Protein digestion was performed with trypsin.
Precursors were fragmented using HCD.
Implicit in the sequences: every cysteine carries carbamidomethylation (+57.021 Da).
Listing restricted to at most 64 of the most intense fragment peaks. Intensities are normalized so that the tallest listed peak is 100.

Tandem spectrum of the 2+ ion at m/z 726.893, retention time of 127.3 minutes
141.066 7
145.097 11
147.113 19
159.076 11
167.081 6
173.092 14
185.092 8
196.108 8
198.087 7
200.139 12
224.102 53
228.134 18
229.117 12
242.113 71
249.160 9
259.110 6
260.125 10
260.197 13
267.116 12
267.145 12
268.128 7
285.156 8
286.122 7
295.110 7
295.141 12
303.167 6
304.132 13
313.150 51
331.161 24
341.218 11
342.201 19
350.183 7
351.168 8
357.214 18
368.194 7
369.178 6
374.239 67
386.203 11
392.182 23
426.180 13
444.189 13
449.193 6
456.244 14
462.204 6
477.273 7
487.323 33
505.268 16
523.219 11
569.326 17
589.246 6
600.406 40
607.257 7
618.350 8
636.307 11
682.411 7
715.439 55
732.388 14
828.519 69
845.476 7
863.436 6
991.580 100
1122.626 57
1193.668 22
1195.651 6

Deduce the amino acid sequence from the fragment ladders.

At charge 2+, a precursor m/z of 726.893 gives a neutral mass of 1451.771 Da.

Take water plus a proton (19.018) as the start and read the y series from the C-terminus:
y1 147.113: +128.095 = K
y2 260.197: +113.084 = L/I
y3 374.239: +114.042 = N
y4 487.323: +113.084 = L/I
y5 600.406: +113.083 = L/I
y6 715.439: +115.033 = D
y7 828.519: +113.080 = L/I
y8 991.580: +163.061 = Y
y9 1122.626: +131.046 = M
y10 1193.668: +71.042 = A
Going from the last y ion to the whole peptide (MH+): 259.11 = possibly C(+57.02) + V, or M + Q

b series, N-terminal end first, starting from the mass of a proton (1.007):
b2 159.076: +158.069 = possibly A + S, or G + T
b3 260.125: +101.049 = T
b4 331.161: +71.036 = A
b5 462.204: +131.043 = M

Partial sequence: {158.069}TAMYLDLLNLK. Each L may be isoleucine.

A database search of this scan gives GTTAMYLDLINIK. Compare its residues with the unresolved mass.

GT accounts for the 158.069 gap (calc. 158.069).
The whole peptide comes to 1451.769 Da, against 1451.771 measured.

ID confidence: firm
Peaks accounted for: {"147.113": "y(1) +K", "260.197": "y(2) +I", "374.239": "y(3) +N", "487.323": "y(4) +I", "600.406": "y(5) +L", "715.439": "y(6) +D", "828.519": "y(7) +L", "991.580": "y(8) +Y", "1122.626": "y(9) +M", "1193.668": "y(10) +A", "159.076": "b(2) +GT", "260.125": "b(3) +T", "331.161": "b(4) +A", "462.204": "b(5) +M", "357.214": "y(3)-NH3", "141.066": "b(2)-H2O", "242.113": "b(3)-H2O", "313.150": "b(4)-H2O", "444.189": "b(5)-H2O", "607.257": "b(6)-H2O", "303.167": "a(4)", "145.097": "int TA-CO", "173.092": "int TA", "200.139": "int IN-CO", "228.134": "int IN", "229.117": "int LD", "267.116": "int MY-CO", "286.122": "int TAM-H2O", "295.110": "int MY", "304.132": "int TAM", "341.218": "int LIN", "342.201": "int LDL", "392.182": "int YLD", "456.244": "int DLIN", "505.268": "int YLDL", "523.219": "int MYLD"}